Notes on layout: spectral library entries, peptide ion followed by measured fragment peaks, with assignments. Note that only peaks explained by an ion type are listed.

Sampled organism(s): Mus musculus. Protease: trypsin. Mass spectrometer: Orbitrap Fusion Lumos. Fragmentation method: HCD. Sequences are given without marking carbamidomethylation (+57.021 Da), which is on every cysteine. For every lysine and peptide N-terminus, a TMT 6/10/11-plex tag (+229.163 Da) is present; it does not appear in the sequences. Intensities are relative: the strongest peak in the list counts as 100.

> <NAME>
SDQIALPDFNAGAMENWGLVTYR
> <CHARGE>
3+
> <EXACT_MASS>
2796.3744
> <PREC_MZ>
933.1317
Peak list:
120.081 <3> immonium F / 175.119 <12> y1 / 185.092 <5> internal PD-CO / 186.087 <4> internal NA / 213.087 <26> internal PD / 230.170 <5> whole tag / 244.108 <3> internal WG / 261.090 <3> internal ME / 301.129 <4> internal NW / 317.202 <4> b1
321.156 <6> y2-NH3 / 338.182 <6> y2 / 358.151 <4> internal NWG / 360.155 <7> internal PDF / 422.203 <4> y3-NH3 / 432.229 <31> b2 / 439.230 <14> y3 / 474.198 <10> internal PDFN / 532.292 <8> a3 / 538.298 <8> y4
545.235 <7> internal PDFNA / 560.287 <60> b3 / 645.376 <20> a4 / 651.382 <4> y5 / 673.371 <53> b4 / 708.403 <17> y6 / 716.414 <10> a5 / 744.408 <100> b5 / 829.497 <11> a6 / 857.492 <54> b6
894.483 <9> y7 / 1008.526 <13> y8 / 1069.572 <9> b8 / 1137.568 <11> y9 / 1268.609 <9> y10 / 1339.646 <4> y11 / 1396.667 <11> y12
END
Match confidence: secure